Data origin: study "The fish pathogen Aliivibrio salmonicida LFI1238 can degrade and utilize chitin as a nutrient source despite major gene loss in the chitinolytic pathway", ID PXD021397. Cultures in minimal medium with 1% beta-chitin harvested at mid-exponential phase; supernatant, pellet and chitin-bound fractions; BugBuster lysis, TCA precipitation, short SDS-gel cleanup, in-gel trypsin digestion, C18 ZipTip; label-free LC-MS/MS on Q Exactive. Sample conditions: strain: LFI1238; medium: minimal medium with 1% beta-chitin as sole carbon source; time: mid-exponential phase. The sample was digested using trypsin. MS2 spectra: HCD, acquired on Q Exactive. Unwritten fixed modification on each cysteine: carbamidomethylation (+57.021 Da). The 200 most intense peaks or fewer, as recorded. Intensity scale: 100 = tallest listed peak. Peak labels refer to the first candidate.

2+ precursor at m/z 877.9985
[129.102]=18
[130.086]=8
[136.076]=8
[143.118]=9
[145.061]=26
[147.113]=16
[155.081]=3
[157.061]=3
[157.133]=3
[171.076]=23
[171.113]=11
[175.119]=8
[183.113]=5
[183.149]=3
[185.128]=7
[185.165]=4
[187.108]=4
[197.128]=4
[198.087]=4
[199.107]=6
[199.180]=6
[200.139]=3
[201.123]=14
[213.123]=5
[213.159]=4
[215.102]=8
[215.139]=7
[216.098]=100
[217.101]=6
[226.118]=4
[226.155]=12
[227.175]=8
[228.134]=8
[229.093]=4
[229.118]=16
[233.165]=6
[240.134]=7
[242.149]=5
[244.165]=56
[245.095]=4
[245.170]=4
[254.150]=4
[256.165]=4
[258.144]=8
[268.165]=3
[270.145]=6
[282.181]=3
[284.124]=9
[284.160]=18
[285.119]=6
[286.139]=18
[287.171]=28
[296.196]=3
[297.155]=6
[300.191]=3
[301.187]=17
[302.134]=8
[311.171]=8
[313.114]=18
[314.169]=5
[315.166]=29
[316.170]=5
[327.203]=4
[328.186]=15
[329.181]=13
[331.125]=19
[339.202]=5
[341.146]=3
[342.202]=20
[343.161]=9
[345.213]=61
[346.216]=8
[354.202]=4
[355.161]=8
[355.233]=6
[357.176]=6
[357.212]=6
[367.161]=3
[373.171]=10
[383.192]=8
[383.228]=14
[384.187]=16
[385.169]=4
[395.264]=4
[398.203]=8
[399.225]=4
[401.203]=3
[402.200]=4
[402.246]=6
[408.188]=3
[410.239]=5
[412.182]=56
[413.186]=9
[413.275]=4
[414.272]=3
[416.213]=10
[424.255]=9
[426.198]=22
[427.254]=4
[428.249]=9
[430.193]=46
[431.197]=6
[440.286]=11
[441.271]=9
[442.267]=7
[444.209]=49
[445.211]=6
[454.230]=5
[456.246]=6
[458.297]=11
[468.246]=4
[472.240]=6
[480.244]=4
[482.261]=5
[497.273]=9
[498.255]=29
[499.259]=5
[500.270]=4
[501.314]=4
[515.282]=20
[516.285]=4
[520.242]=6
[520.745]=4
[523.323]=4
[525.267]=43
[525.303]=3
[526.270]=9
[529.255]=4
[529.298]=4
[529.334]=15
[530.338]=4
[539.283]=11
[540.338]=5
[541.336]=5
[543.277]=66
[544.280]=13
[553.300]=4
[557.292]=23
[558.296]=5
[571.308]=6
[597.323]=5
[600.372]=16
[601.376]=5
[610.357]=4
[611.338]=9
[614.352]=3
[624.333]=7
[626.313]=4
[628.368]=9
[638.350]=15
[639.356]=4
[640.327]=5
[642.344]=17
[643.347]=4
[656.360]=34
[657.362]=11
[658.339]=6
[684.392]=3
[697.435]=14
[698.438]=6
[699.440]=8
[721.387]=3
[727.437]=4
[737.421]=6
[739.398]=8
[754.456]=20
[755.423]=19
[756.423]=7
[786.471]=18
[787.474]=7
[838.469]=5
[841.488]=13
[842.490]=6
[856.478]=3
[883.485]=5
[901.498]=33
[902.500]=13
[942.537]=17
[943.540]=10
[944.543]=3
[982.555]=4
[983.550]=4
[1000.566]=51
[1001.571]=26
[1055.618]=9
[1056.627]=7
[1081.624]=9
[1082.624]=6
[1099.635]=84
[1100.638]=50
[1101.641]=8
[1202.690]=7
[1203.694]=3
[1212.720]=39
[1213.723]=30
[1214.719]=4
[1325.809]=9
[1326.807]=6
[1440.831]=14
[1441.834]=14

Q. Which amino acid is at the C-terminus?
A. It is lysine (K).

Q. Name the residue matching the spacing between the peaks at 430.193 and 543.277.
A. The gap is 113.084, which matches leucine or isoleucine (L/I), residue mass 113.084.

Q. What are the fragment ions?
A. {"147.113": "y1", "244.165": "y2", "345.213": "y3", "458.297": "y4", "529.334": "y5", "600.372": "y6", "699.440": "y7", "786.471": "y8", "901.498": "y9", "1000.566": "y10", "1099.635": "y11", "1212.720": "y12", "1325.809": "y13", "1440.831": "y14", "145.061": "b2", "216.098": "b3", "315.166": "b4", "430.193": "b5", "543.277": "b6", "656.360": "b7", "755.423": "b8", "129.102": "y1-H2O", "130.086": "y1-NH3", "226.155": "y2-H2O", "327.203": "y3-H2O", "328.186": "y3-NH3", "440.286": "y4-H2O", "441.271": "y4-NH3", "883.485": "y9-H2O", "982.555": "y10-H2O", "1081.624": "y11-H2O", "198.087": "b3-H2O", "297.155": "b4-H2O", "412.182": "b5-H2O", "525.267": "b6-H2O", "638.350": "b7-H2O", "737.421": "b8-H2O", "287.171": "a4", "402.200": "a5", "515.282": "a6", "628.368": "a7", "727.437": "a8", "143.118": "internal AV-CO", "157.133": "internal AL-CO", "171.113": "internal AV", "185.128": "internal AL", "185.165": "internal IV-CO", "187.108": "internal SV", "197.128": "internal LT-H2O", "199.107": "internal TP", "199.180": "internal LI-CO", "201.123": "internal DL-CO", "213.159": "internal IV", "215.102": "internal VD", "215.139": "internal LT", "227.175": "internal LI", "228.134": "internal GAV", "229.118": "internal DL", "240.134": "internal SVA-H2O", "242.149": "internal VAA", "256.165": "internal AAL", "258.144": "internal SVA", "284.124": "internal VDS-H2O", "286.139": "internal AVD", "302.134": "internal VDS", "314.169": "internal VVD", "329.181": "internal SVAA", "342.202": "internal DLI", "343.161": "internal GAVD", "355.233": "internal VAAL", "357.212": "internal AALT", "373.171": "internal DSVA", "383.228": "internal ALTP", "399.225": "internal AVDL", "401.203": "internal VVDS", "427.254": "internal IVVD", "217.101": "b3 iso1", "245.170": "y2 iso1", "316.170": "b4 iso1", "346.216": "y3 iso1", "413.186": "b5-H2O iso1", "431.197": "b5 iso1", "516.285": "a6 iso1", "526.270": "b6-H2O iso1", "530.338": "y5 iso1", "544.280": "b6 iso1", "601.376": "y6 iso1", "639.356": "b7-H2O iso1", "657.362": "b7 iso1", "756.423": "b8 iso1", "787.474": "y8 iso1", "902.500": "y9 iso1", "983.550": "y10-H2O iso1", "1001.571": "y10 iso1", "1082.624": "y11-H2O iso1", "1100.638": "y11 iso1", "1101.641": "y11 iso2", "1213.723": "y12 iso1", "1214.719": "y12 iso2", "1326.807": "y13 iso1", "1441.834": "y14 iso1"}

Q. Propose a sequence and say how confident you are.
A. SGAVDLIVVDSVAALTPK
Probability correct: 99%
Another precursor seems to contribute: NNGGGALTEATALSGLFITSGPVVQVR (3+), giving y1 175.119, b2 229.093, y3 402.246, y4 501.314, y6 697.435, y7 754.456, y8 841.488, y9 942.537, y10 1055.618, y11 1202.690